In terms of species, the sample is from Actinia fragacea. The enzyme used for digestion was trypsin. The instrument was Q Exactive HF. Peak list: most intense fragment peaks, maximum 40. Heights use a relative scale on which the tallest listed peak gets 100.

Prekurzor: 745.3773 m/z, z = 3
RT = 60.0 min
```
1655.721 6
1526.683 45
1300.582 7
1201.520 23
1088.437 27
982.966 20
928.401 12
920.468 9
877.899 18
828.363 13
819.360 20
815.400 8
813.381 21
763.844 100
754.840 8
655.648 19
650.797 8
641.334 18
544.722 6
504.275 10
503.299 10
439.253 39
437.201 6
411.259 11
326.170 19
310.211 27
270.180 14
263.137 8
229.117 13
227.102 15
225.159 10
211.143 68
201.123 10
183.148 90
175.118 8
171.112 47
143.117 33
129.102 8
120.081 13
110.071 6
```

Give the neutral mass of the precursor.
2233.110 Da, i.e. (m/z − 1.00728) × 3.

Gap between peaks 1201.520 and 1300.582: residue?
The peaks are 99.062 apart, matching valine (V) with residue mass 99.068.

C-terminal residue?
Arginine (R).

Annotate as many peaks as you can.
mz,ion
175.12,y1
504.28,y4
641.33,y5
813.38,y7
928.40,y8
1088.44,y9
544.72,y9++
1201.52,y10
1300.58,y11
650.80,y11++
1526.68,y13
763.84,y13++
1655.72,y14
828.36,y14++
877.90,y15++
982.97,y17++
655.65,y17+++
171.11,b2
270.18,b3
754.84,y13-H2O++
819.36,y14-H2O++
143.12,a2
183.15,internal PI-CO
201.12,internal SL
211.14,internal PI
227.10,internal EP
229.12,internal VE
310.21,internal IVP
326.17,internal VEP
439.25,internal PIVE
110.07,H immonium

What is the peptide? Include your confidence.
GIVPIVEPEVLC[+57.0215]DGDHSLER (firm)